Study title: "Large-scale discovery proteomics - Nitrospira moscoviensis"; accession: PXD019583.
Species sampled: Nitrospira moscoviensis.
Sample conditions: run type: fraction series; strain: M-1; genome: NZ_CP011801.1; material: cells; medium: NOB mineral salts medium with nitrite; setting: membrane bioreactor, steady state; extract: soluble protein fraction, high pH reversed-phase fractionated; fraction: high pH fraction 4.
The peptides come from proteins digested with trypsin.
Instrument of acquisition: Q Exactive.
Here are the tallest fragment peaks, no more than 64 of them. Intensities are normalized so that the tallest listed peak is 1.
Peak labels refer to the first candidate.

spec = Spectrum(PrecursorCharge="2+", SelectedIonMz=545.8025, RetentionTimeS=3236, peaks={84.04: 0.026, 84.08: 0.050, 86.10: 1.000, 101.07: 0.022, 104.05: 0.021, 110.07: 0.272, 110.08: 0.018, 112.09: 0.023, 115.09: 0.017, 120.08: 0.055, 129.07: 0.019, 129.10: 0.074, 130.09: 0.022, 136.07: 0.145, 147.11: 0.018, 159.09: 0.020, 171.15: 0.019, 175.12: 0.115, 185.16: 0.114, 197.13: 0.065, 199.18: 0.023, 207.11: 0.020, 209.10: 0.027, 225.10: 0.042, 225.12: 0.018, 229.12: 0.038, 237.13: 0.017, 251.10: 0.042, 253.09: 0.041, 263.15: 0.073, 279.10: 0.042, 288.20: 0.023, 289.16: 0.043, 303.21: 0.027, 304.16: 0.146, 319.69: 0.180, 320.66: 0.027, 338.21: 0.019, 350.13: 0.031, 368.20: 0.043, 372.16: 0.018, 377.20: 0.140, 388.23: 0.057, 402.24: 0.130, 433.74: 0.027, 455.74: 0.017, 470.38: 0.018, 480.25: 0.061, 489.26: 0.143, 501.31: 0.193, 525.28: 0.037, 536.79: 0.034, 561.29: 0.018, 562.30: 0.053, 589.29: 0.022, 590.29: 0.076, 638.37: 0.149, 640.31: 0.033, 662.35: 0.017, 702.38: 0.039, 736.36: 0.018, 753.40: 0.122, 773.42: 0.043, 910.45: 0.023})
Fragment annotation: {"y2": 288.20, "y3": 402.24, "y4": 501.31, "y5": 638.37, "y5²⁺": 319.69, "y6": 753.40, "y6²⁺": 377.20, "y7²⁺": 433.74, "b2": 225.12, "b3": 338.21, "b5": 590.29, "b8²⁺": 480.25, "y6-H2O²⁺": 368.20, "b2-H2O": 207.11, "a1": 84.04, "a2": 197.13, "a5": 562.30, "p-H2O²⁺": 536.79, "DH-CO internal": 225.10, "ID internal": 229.12, "HV internal": 237.13, "DH internal": 253.09, "imm(L/I)": 86.10, "imm(Q)": 101.07, "imm(H)": 110.07, "imm(R-NH3)": 112.09}
Call: [-17.0265]-QLIDHVNRL
Estimated probability: 99%
Could also be: none in contention
PTMs: cyclisation to pyroglutamate on the N-terminus; Error: -2.4 ppm; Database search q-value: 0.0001; Protein: AMP nucleosidase (NITMOv2_4287, A0A0K2GIH1); Residues: 343-351; Observed mass: 1089.590 Da; Residues the ladder does not order: Q1-L2